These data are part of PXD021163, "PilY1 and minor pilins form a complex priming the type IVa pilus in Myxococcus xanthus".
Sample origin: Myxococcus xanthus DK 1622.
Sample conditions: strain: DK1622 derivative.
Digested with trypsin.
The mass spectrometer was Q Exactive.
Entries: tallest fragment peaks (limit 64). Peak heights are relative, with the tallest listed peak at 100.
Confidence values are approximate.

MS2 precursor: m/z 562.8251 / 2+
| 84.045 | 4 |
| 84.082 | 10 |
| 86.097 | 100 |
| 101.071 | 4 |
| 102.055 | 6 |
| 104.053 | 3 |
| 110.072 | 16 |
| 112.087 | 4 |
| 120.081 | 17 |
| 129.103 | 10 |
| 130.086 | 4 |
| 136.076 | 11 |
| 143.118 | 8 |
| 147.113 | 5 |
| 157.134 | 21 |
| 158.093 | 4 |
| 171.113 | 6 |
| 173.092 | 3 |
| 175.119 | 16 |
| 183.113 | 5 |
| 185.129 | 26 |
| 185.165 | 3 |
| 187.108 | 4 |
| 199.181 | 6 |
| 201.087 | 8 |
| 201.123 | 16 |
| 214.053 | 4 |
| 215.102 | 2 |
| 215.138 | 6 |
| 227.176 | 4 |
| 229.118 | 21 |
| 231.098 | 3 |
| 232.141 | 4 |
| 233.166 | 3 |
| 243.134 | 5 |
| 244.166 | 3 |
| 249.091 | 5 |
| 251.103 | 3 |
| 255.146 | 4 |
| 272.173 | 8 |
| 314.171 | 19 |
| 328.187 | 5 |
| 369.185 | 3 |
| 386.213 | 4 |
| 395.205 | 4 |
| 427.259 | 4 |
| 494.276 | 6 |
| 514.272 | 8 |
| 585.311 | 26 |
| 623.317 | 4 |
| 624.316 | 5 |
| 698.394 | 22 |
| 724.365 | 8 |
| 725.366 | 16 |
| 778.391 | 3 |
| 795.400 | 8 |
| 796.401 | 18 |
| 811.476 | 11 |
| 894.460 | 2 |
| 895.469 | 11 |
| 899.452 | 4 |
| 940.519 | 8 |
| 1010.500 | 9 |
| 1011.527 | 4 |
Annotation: 84.045 (immonium E-H2O), 86.097 (immonium L/I), 101.071 (immonium Q), 102.055 (immonium E), 112.087 (immonium R-NH3), 157.134 (a2), 158.093 (y1-NH3), 173.092 (AE-CO internal), 175.119 (y1), 185.129 (b2), 199.181 (LL-CO internal), 201.087 (AE internal), 215.138 (EL-CO internal), 227.176 (LL internal), 243.134 (EL internal), 255.146 (y2-NH3), 272.173 (y2), 314.171 (b3), 369.185 (y3-NH3), 386.213 (y3), 427.259 (b4), 514.272 (y4), 585.311 (y5), 698.394 (y6), 811.476 (y7), 940.519 (y8)
Assignment: LAELLAQNPR
Estimated probability: 99%
Next best: none close
Modified residues: none
Monoisotopic mass: 1123.6350 Da
Precursor error: +0.6 ppm
Matched intensity: 55%
Bond coverage: 8 of 9
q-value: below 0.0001
Protein: Methyltransferase (MXAN_4597, Q1D3K8)
Neutral mass: 1123.636 Da
Order not fixed by the main ion series: L1-A2
Looks chimeric with: IDVATEVYGR (2+), giving 229.118 (b2), 232.141 (y2), 328.187 (b3), 395.205 (y3), 623.317 (y5), 724.365 (y6), 795.400 (y7)